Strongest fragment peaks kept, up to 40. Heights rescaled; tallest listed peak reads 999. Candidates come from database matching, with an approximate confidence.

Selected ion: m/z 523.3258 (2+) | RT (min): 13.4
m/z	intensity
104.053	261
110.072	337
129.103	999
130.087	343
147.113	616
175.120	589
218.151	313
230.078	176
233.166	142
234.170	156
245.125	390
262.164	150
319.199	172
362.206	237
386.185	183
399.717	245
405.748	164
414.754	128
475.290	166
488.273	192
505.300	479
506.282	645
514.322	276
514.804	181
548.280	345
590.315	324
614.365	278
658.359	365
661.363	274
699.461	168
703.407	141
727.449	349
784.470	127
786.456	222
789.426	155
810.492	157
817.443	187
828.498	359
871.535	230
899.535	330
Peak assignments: y1 (147.113) | y2 (218.151) | y3 (319.199) | b6 (614.365) | b7 (727.449) | b8 (828.498) | b8 2+ (414.754) | b9 (899.535) | y1-H2O (129.103) | y1-NH3 (130.087) | y9-H2O (871.535) | b8-H2O (810.492) | b8-H2O 2+ (405.748) | prec-H2O 2+ (514.322)
Candidate peptides:
1) RAVISSLTAK	fairly confident, 90%
Modified residues: none
Molecular formula: C45H84N14O14
Explained intensity: 41%
Bonds covered: 4 of 9
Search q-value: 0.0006
Source protein: Large ribosomal subunit protein uL4 (rpl4, P60846)
Position in protein: 33-42
Organism: Methanococcus maripaludis
Observed mass: 1044.637 Da

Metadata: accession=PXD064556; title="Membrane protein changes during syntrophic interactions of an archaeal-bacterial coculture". The study covers Nitratidesulfovibrio vulgaris str. Hildenborough and Methanococcus maripaludis S2. Sample details: material: whole cells; medium: CCMA medium, anaerobic, 37 °C; time: stationary phase. Proteolytic enzyme: trypsin. Instrument used: Orbitrap Exploris 480. Fragmentation used: HCD.